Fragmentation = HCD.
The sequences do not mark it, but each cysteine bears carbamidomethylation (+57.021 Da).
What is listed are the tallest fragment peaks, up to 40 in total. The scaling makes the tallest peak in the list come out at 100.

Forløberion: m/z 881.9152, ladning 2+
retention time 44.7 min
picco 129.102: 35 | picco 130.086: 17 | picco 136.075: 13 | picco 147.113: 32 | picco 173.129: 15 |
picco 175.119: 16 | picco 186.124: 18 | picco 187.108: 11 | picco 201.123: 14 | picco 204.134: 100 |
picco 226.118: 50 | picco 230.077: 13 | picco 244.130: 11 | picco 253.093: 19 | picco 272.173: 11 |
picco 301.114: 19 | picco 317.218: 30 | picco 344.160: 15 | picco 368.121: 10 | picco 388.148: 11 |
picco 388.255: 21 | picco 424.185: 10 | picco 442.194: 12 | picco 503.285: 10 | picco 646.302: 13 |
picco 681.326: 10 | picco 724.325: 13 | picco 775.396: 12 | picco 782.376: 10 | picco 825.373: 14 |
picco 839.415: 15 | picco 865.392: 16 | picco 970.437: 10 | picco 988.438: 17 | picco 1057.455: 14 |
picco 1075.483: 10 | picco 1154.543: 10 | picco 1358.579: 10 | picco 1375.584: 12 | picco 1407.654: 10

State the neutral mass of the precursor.
1761.816 Da, obtained as 2 × (m/z − 1.00728).

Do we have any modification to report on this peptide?
Yes, the peptide has carbamylation on the N-terminus.

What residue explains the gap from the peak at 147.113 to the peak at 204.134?
Between the peaks lies a gap of 57.021, matching glycine (G), for which the residue mass is 57.021.

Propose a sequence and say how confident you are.
(+43.01)-TVLDHDTYSANDAIGK (confidence 99%)

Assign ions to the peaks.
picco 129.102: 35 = y1-H2O | picco 130.086: 17 = y1-NH3 | picco 136.075: 13 = imm(Y) | picco 147.113: 32 = y1 | picco 173.129: 15 = none |
picco 175.119: 16 = none | picco 186.124: 18 = y2-H2O | picco 187.108: 11 = y2-NH3 | picco 201.123: 14 = none | picco 204.134: 100 = y2 |
picco 226.118: 50 = b2-H2O | picco 230.077: 13 = int ND | picco 244.130: 11 = b2 | picco 253.093: 19 = int DH | picco 272.173: 11 = none |
picco 301.114: 19 = int AND | picco 317.218: 30 = y3 | picco 344.160: 15 = none | picco 368.121: 10 = int DHD | picco 388.148: 11 = int SAND |
picco 388.255: 21 = y4 | picco 424.185: 10 = none | picco 442.194: 12 = none | picco 503.285: 10 = y5 | picco 646.302: 13 = y12++ |
picco 681.326: 10 = none | picco 724.325: 13 = b6 | picco 775.396: 12 = y8 | picco 782.376: 10 = none | picco 825.373: 14 = b7 |
picco 839.415: 15 = none | picco 865.392: 16 = none | picco 970.437: 10 = b8-H2O | picco 988.438: 17 = b8 | picco 1057.455: 14 = b9-H2O |
picco 1075.483: 10 = b9 | picco 1154.543: 10 = y11 | picco 1358.579: 10 = none | picco 1375.584: 12 = b12 | picco 1407.654: 10 = none

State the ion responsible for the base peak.
Ion: y2. m/z: 204.134. Corresponds to the last 2 residues (GK), charge 1+.